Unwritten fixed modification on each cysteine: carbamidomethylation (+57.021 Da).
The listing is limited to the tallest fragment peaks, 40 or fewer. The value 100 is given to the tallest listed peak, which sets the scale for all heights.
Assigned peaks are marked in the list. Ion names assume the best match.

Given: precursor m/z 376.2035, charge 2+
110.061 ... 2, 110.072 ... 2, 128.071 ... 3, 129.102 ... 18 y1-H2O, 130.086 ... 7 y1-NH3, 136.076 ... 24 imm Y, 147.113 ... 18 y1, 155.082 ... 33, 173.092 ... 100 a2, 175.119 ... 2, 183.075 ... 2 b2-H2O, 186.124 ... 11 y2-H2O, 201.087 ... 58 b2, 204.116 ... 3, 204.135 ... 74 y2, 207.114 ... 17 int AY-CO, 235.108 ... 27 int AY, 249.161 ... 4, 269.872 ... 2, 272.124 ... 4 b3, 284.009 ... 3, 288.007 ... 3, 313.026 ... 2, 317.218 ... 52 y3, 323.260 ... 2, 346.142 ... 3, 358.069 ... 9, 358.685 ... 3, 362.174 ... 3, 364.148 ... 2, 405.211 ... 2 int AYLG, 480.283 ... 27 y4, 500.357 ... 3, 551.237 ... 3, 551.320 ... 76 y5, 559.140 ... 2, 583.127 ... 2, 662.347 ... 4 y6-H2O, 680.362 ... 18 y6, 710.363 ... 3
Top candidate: AEAYLGK
Posterior probability: 99%
Modifications: none
Molecular formula: C34H54N8O11
Intensity explained: 85%
Neutral mass: 750.392 Da

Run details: The sample was obtained from Homo sapiens. Fragmentation technique: HCD.